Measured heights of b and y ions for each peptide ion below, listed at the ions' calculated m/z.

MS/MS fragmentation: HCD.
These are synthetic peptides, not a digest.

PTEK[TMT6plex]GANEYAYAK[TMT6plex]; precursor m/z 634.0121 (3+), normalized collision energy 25
199.108(5) (b2),305.692(7) (y3^2),343.208(11) (b4^2),371.718(6) (b5^2),376.276(48) (y1),407.237(14) (b6^2),447.313(96) (y2),464.258(20) (b7^2)
528.780(62) (b8^2),645.830(79) (b10^2),681.413(100) (y4),685.408(13) (b4),727.362(27) (b11^2),762.880(13) (b12^2),786.943(12) (y10^2),813.467(16) (b6)
844.477(59) (y5),851.464(16) (y11^2),927.510(7) (b7),973.519(16) (y6),1056.552(9) (b8),1087.562(13) (y7)

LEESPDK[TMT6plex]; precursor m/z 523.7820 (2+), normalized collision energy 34
243.134(65) (b2),338.197(11) (y4^2),372.177(14) (b3),376.276(30) (y1),459.209(7) (b4),491.303(15) (y2),588.355(100) (y3),675.387(37) (y4)
804.430(32) (y5),933.473(3) (y6)

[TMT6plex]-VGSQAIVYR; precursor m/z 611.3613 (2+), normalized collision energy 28
175.119(81) (y1),329.239(33) (b1),338.182(13) (y2),386.260(10) (b2),437.251(10) (y3),473.292(10) (b3),550.335(6) (y4),601.351(39) (b4)
621.372(8) (y5),672.388(100) (b5),749.430(6) (y6),785.472(68) (b6),836.462(8) (y7),884.540(39) (b7),893.484(61) (y8),1047.604(17) (b8)

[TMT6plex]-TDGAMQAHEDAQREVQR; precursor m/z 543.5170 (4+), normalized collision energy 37
175.119(25) (y1),303.178(5) (y2),331.218(5) (b1),344.198(1) (y5^2),402.246(9) (y3),408.228(2) (y6^2),423.209(10) (y10^3),443.746(38) (y7^2)
446.245(25) (b2),446.888(1) (y11^3),501.260(15) (y8^2),503.266(49) (b3),531.289(10) (y4),565.781(23) (y9^2),574.303(100) (b4),634.311(26) (y10^2)
643.288(4) (b10^2),669.829(21) (y11^2),678.806(1) (b11^2),705.344(28) (b5),733.858(5) (y12^2),833.402(14) (b6),863.408(1) (y15^2),886.485(4) (y7)
904.440(7) (b7),920.921(1) (y16^2)

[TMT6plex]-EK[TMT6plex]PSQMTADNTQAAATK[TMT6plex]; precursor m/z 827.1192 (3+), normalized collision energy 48
358.739(34) (b2^2),359.213(78) (b1),376.276(100) (y1),407.265(7) (b3^2),450.781(29) (b4^2),477.323(95) (y2),514.811(89) (b5^2),548.361(68) (y3)
580.331(29) (b6^2),619.398(53) (y4),630.855(19) (b7^2),666.373(6) (b8^2),690.435(39) (y5),716.471(36) (b2),723.887(25) (b9^2),780.908(5) (b10^2)
813.523(3) (b3),818.493(4) (y6),900.555(8) (b4),919.541(3) (y7),1028.614(16) (b5),1033.584(2) (y8),1159.655(5) (b6)

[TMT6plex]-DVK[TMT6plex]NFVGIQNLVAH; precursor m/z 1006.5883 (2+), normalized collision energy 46
156.077(100) (y1),227.114(33) (y2),326.182(4) (y3),345.197(38) (b1),444.266(13) (b2),609.866(53) (b7^2),666.408(11) (b8^2),730.437(9) (b9^2)
787.459(3) (b10^2),801.523(9) (b3),915.566(17) (b4),1062.635(9) (b5),1161.703(3) (b6),1218.725(8) (b7),1331.809(1) (b8)

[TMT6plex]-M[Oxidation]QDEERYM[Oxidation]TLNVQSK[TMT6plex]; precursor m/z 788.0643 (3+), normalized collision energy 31
376.276(29) (y1),377.206(14) (b1),463.308(57) (y2),517.742(29) (b6^2),591.366(86) (y3),620.291(57) (b3),690.435(43) (y4),742.908(29) (y10^2)
749.334(43) (b4),779.858(43) (b10^2),804.478(57) (y5),807.430(86) (y11^2),836.879(14) (b11^2),871.951(100) (y12^2),878.376(14) (b5),886.413(29) (b12^2)
917.562(43) (y6),929.464(14) (y13^2),993.494(29) (y14^2)

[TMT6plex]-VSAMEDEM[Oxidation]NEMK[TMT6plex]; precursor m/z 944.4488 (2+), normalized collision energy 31
329.239(60) (b1),376.276(45) (y1),416.271(22) (b2),487.308(32) (b3),507.316(45) (y2),618.348(32) (b4),636.359(14) (y3),747.391(34) (b5)
750.402(24) (y4),862.418(100) (b6),897.437(10) (y5),991.460(33) (b7),1026.480(25) (y6),1141.507(17) (y7),1252.539(9) (b9),1270.549(11) (y8)
1381.581(18) (b10),1401.590(14) (y9),1472.627(8) (y10),1512.622(14) (b11),1559.659(36) (y11)

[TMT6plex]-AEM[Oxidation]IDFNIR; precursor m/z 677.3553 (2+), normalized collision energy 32
175.119(36) (y1),288.203(6) (y2),301.207(17) (b1),402.246(17) (y3),430.250(20) (b2),549.314(100) (y4),577.285(7) (b3),664.341(6) (y5)
690.369(4) (b4),777.425(6) (y6),805.396(26) (b5),924.461(3) (y7),952.465(4) (b6),1053.503(3) (y8),1066.508(9) (b7),1179.592(3) (b8)

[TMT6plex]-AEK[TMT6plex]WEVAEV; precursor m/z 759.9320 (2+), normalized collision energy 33
247.129(1) (y2),301.207(5) (b1),318.166(1) (y3),430.250(7) (b2),487.297(9) (b4^2),551.818(77) (b5^2),601.353(71) (b6^2),636.871(67) (b7^2)
701.393(100) (b8^2),787.508(3) (b3),973.587(2) (b4),1089.614(4) (y7),1102.630(4) (b5),1201.698(3) (b6),1218.657(3) (y8),1272.735(2) (b7)

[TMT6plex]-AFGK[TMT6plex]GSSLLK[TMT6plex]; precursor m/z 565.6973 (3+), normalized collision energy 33
301.207(68) (b1),376.276(68) (y1),431.781(32) (b4^2),448.276(21) (b2),460.292(21) (b5^2),489.360(42) (y2),503.808(42) (b6^2),547.324(58) (b7^2)
595.897(16) (y7^2),602.444(21) (y3),603.866(74) (b8^2),624.408(68) (y8^2),660.408(63) (b9^2),689.476(21) (y4),697.942(100) (y9^2),776.508(11) (y5)
833.529(21) (y6)

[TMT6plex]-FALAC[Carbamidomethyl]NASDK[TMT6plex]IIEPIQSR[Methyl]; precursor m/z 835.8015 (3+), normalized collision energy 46
189.135(48) (y1),276.167(11) (y2),377.239(85) (b1),404.225(7) (y3),448.276(100) (b2),561.360(56) (b3),614.362(60) (y5),632.397(41) (b4)
663.919(6) (y9^2),743.405(8) (y6),768.916(13) (b10^2),792.428(12) (b5),825.458(4) (b11^2),856.489(11) (y7),906.471(12) (b6),969.573(6) (y8)
977.508(5) (b7),1064.540(3) (b8),1179.567(11) (b9)

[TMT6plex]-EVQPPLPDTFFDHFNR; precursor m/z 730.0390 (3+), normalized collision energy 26
175.119(2) (y1),287.148(5) (y4^2),289.162(3) (y2),344.662(2) (y5^2),359.213(2) (b1),418.196(5) (y6^2),436.230(5) (y3),458.281(7) (b2)
491.730(4) (y7^2),542.254(18) (y8^2),573.289(12) (y4),586.340(100) (b3),599.767(2) (y9^2),648.294(89) (y10^2),683.393(3) (b4),688.316(9) (y5)
801.889(25) (y13^2),835.385(15) (y6),876.943(3) (b13^2),893.529(59) (b6),950.478(2) (b14^2),982.453(7) (y7),1007.499(2) (b15^2),1083.501(7) (y8)
1105.609(4) (b8),1198.528(6) (y9),1206.657(2) (b9),1295.580(52) (y10),1408.664(3) (y11),1505.717(3) (y12),1615.821(1) (b12)